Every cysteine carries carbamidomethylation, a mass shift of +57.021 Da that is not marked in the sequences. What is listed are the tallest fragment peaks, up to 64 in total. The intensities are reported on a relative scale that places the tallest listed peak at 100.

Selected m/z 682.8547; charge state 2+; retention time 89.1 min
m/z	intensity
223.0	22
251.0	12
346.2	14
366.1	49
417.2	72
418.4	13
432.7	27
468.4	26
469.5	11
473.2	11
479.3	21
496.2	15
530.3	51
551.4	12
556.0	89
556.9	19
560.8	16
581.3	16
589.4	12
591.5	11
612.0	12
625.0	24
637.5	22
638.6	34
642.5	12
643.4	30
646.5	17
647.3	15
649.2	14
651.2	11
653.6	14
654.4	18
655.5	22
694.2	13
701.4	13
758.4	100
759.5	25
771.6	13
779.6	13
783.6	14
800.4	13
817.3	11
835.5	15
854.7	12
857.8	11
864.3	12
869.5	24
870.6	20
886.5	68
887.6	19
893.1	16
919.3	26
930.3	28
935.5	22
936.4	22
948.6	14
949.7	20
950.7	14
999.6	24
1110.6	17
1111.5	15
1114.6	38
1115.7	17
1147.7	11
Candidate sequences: {"SYDLQDLLAQAK": "99%"}
Mods: none
Theoretical neutral mass: 1363.6983 Da
Measured neutral mass: 1363.695 Da
Peptide ends: one end was not made by the enzyme
Labelled peaks: 251.0 -> b2; 346.2 -> y3; 366.1 -> b3; 417.2 -> y4; 479.3 -> b4; 530.3 -> y5; 589.4 -> b5-H2O; 643.4 -> y6; 758.4 -> y7; 759.5 -> y7 13C; 817.3 -> b7-H2O; 835.5 -> b7; 869.5 -> y8-NH3; 886.5 -> y8; 887.6 -> y8 13C; 948.6 -> b8; 999.6 -> y9; 1114.6 -> y10; 1115.7 -> y10 13C; 1147.7 -> b10

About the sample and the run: Cleavage enzyme: trypsin. The mass spectrometer used was LTQ Orbitrap Velos, with CID as the fragmentation method. Fragment m/z values are accurate only to about 0.5.